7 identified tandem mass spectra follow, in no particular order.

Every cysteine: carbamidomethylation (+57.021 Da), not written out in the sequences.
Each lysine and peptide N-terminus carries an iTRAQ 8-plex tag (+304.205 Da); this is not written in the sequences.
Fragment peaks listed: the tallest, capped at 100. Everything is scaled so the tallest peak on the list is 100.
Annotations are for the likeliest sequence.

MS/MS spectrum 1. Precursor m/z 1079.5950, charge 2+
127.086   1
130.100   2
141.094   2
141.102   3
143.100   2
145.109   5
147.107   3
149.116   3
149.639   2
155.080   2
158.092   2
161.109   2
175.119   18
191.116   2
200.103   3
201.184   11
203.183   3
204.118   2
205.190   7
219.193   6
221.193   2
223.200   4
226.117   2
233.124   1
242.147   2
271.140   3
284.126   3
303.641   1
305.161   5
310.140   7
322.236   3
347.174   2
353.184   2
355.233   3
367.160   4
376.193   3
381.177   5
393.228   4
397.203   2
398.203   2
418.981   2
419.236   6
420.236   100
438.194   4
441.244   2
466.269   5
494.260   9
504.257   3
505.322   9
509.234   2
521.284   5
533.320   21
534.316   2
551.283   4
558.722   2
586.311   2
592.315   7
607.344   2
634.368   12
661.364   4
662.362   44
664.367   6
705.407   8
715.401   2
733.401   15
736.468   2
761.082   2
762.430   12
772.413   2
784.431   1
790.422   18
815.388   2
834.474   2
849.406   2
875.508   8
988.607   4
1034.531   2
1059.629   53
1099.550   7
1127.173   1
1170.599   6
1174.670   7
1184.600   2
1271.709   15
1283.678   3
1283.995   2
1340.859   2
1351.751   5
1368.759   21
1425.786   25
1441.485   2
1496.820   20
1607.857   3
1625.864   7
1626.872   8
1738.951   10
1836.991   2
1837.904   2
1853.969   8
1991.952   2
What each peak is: internal GP-CO (127.086), internal GP (155.080), y1-NH3 (158.092), y1 (175.119), internal AQ (200.103), internal AGP (226.117), internal AQA (271.140), internal PDA (284.126), y2-NH3 (305.161), internal PPD (310.140), internal AILG (355.233), internal GPPD (367.160), y3-NH3 (376.193), internal PPDA (381.177), y3 (393.228), b1 (420.236), internal PPDAI (494.260), y4-NH3 (504.257), a2 (505.322), y4 (521.284), b2 (533.320), y5 (592.315), internal PPDAIL (607.344), a3 (634.368), b3 (662.362), y6 (705.407), b4-H2O (715.401), b4 (733.401), y7 (762.430), b5-H2O (772.413), b5 (790.422), y8 (875.508), y9 (988.607), y10 (1059.629), b8 (1099.550), b9 (1170.599), y11 (1174.670), y12 (1271.709), b10 (1283.678), y13-NH3 (1351.751), y13 (1368.759), y14 (1425.786), y15 (1496.820), y16-H2O (1607.857), y16 (1625.864), y16 isotope (1626.872), y17 (1738.951), b16 (1836.991)
Best hit: DLEAGPPDAILGIAQAFR [99%]
PTMs: only the fixed ones

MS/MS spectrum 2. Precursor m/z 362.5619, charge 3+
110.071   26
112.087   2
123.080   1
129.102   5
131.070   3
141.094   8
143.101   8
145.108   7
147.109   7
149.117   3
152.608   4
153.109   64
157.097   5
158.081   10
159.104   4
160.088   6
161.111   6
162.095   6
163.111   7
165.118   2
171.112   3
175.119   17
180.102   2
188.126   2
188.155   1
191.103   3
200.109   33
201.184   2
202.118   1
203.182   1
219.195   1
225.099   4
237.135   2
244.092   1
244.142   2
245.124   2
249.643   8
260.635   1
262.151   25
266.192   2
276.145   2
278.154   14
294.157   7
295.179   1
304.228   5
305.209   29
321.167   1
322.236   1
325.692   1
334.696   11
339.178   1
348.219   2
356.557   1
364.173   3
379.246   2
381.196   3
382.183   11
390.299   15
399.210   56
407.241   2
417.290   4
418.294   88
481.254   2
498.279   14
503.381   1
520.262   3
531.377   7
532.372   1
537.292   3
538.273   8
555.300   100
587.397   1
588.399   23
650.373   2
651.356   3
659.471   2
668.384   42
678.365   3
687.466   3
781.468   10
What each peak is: immonium H (110.071), immonium R-NH3 (112.087), internal GV-CO (129.102), internal GV (157.097), internal LG (171.112), y1 (175.119), y3-H2O++ (191.103), y3++ (200.109), internal HS (225.099), internal VH (237.135), y2-H2O (244.142), y2-NH3 (245.124), y4++ (249.643), y2 (262.151), y5++ (278.154), internal GVH (294.157), y6-H2O++ (325.692), y6++ (334.696), p-H2O+++ (356.557), y3-H2O (381.196), y3-NH3 (382.183), a1 (390.299), y3 (399.210), internal LGVH (407.241), b1 (418.294), y4-NH3 (481.254), y4 (498.279), a2 (503.381), b2 (531.377), y5-H2O (537.292), y5-NH3 (538.273), y5 (555.300), b3 (588.399), y6-H2O (650.373), y6-NH3 (651.356), a4 (659.471), y6 (668.384), b4 (687.466)
Best hit: ILGVHSR [99%]
PTMs: only the fixed ones

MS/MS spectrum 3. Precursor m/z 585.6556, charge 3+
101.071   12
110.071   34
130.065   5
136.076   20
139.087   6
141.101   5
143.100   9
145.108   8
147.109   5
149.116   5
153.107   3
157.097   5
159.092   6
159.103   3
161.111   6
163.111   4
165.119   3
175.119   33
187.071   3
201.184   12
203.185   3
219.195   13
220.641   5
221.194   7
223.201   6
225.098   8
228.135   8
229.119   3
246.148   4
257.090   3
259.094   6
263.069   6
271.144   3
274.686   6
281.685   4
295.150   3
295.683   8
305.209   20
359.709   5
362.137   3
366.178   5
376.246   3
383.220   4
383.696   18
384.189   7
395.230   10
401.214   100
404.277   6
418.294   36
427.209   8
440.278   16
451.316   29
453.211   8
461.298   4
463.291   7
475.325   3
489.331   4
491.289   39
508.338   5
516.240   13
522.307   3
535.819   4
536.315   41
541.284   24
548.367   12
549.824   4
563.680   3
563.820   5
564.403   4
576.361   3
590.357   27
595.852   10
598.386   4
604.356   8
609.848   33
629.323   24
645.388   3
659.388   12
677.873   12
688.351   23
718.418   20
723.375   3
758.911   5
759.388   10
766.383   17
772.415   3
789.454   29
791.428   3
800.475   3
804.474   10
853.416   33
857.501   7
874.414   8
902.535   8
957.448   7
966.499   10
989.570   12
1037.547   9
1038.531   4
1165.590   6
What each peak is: immonium Q (101.071), immonium H (110.071), immonium W (159.092), y1 (175.119), internal SH (225.098), internal VQ (228.135), internal ID (229.119), internal HID (366.178), y6++ (383.696), y3-NH3 (384.189), y3 (401.214), y7++ (427.209), internal SHID (453.211), a1 (463.291), b1 (491.289), y4 (516.240), b7++ (563.820), b2 (590.357), y5 (629.323), b9++ (677.873), b3 (718.418), y6 (766.383), b4 (789.454), y7 (853.416), b5 (902.535), y8 (966.499), b6 (989.570), y9 (1037.547), y10 (1165.590)
Best hit: WVQALSHIDPER [99%]
PTMs: only the fixed ones

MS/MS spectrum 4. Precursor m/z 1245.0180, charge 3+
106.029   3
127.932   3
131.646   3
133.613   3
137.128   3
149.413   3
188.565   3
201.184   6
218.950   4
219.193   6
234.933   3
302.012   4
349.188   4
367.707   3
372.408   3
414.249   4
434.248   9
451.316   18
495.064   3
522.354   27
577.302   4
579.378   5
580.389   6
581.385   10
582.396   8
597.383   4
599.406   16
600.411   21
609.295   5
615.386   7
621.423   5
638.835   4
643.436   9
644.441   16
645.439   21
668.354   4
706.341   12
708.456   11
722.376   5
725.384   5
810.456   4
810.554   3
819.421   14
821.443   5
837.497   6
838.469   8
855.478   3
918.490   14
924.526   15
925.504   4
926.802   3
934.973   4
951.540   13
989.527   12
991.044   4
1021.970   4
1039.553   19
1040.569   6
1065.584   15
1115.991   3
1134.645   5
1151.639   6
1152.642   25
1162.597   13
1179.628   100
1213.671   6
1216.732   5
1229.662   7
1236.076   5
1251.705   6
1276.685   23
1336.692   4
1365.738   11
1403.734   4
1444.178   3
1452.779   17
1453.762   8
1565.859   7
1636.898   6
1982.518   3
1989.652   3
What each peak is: internal PPPG (349.188), b1 (434.248), y1 (451.316), y2 (522.354), y3 (621.423), b3 (668.354), y4 (708.456), y5 (837.497), y6 (924.526), b6 (951.540), y7 (1039.553), b7 (1065.584), a8 (1151.639), y8 (1152.642), b8-NH3 (1162.597), b8 (1179.628), y9 (1251.705), b9 (1276.685), y10 (1365.738), y11 (1452.779), b11-NH3 (1453.762), y12 (1565.859), y13 (1636.898)
Best hit: EFSGLLNNPPPGLDELVALSNVLDSESVAK [99%]
PTMs: only the fixed ones

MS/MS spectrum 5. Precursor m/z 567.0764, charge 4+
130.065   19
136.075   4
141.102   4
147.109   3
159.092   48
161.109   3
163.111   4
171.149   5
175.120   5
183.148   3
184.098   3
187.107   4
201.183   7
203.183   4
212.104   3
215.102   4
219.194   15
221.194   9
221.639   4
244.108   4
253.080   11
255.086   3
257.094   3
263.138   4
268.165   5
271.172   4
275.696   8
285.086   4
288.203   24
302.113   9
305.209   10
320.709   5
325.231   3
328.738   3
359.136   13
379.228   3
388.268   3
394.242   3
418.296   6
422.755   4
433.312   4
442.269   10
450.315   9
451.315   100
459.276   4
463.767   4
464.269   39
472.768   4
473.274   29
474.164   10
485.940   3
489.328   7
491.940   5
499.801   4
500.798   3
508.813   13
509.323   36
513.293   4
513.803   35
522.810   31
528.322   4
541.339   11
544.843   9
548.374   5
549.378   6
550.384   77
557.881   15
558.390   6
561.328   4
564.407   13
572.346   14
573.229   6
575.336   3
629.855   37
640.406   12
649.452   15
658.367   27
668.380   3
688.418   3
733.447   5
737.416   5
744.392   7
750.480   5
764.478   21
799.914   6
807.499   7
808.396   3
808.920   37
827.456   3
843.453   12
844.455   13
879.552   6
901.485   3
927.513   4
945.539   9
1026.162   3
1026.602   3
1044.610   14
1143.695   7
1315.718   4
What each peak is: immonium W (159.092), internal VD-CO (187.107), internal VD (215.102), b1++ (221.639), internal GW (244.108), b2++ (271.172), y2++ (275.696), internal WD (302.113), intact tag (305.209), b3++ (320.709), y3++ (325.231), internal DGW (359.136), b4++ (394.242), b5++ (422.755), b1 (442.269), y1 (451.315), b6-H2O++ (464.269), b6++ (473.274), internal DGWD (474.164), b7-H2O++ (513.803), b7++ (522.810), b2 (541.339), y2 (550.384), b8++ (572.346), b9++ (629.855), b3 (640.406), y3 (649.452), b10++ (658.367), y4 (764.478), b12-H2O++ (799.914), b12++ (808.920), b6 (945.539), b7-H2O (1026.602), b7 (1044.610), b10 (1315.718)
Best hit: HVVFGTVVDGWDVVK [99%]
PTMs: only the fixed ones

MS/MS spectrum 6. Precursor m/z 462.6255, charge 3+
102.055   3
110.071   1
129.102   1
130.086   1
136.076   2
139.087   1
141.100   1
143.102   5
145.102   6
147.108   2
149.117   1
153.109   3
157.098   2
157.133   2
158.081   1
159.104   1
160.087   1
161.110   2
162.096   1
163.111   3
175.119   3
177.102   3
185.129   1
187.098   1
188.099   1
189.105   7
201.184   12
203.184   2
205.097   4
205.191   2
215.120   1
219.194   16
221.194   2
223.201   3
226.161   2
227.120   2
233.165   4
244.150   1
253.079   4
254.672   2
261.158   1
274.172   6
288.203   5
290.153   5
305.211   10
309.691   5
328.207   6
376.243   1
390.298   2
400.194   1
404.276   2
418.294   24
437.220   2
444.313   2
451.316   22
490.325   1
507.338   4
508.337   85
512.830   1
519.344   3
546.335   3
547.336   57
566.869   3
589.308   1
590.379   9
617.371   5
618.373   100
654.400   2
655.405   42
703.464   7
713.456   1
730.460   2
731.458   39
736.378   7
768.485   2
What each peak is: immonium E (102.055), internal AL-CO (157.133), internal FG-CO (177.102), internal AL (185.129), internal FG (205.097), y1++ (226.161), internal LF-CO (233.165), y2++ (254.672), internal LF (261.158), intact tag (305.211), y3++ (328.207), a1 (390.298), b1 (418.294), y1 (451.316), y2-H2O (490.325), y2 (508.337), a2 (519.344), b2 (547.336), a3 (590.379), b3 (618.373), y3 (655.405), a4 (703.464), b4 (731.458), y4 (768.485)
Best hit: LEALFGK [99%]
PTMs: only the fixed ones

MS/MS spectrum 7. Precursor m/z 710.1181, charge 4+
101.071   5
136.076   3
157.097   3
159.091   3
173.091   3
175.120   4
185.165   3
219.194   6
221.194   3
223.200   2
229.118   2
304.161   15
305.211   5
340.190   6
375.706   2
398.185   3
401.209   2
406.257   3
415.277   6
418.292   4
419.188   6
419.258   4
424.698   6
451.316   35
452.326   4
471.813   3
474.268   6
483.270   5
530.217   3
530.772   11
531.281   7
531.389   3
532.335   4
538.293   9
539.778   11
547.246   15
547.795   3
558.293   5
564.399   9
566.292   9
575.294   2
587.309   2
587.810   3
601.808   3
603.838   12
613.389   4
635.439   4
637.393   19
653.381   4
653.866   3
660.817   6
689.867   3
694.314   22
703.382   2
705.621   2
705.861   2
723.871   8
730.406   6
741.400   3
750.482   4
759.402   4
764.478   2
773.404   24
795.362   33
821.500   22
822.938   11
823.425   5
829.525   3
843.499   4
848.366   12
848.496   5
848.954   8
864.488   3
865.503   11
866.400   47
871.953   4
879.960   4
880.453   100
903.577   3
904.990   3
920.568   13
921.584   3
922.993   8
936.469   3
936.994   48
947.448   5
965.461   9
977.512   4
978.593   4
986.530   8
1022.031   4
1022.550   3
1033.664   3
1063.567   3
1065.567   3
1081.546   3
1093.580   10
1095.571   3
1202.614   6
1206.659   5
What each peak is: immonium Q (101.071), internal AT (173.091), y1 (175.120), internal LD (229.118), y2 (304.161), intact tag (305.211), y6++ (398.185), y3 (419.188), b1 (419.258), y7-H2O++ (424.698), y4-NH3 (530.217), y9-H2O++ (530.772), b2 (532.335), y9++ (539.778), y4 (547.246), internal PFVVD (558.293), b8++ (601.808), y5 (694.314), p-NH3++++ (705.861), b10++ (723.871), b11++ (773.404), y6 (795.362), b12++ (822.938), y7 (866.400), b13++ (880.453), b14++ (936.994), y8-H2O (947.448), y8 (965.461), b15++ (986.530), b17-H2O++ (1063.567), b8 (1202.614)
Best hit: NIM[+15.9949]ASLDHPFVVDLVATFQDER [99%]
PTMs: oxidation on M3

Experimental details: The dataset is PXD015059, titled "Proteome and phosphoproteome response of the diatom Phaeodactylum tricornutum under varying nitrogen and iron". The sample analysed here came from Phaeodactylum tricornutum. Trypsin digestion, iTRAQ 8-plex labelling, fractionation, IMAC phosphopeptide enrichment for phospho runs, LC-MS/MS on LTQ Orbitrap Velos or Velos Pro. Proteins were subjected to digestion with trypsin. The spectra were recorded on LTQ Orbitrap Velos.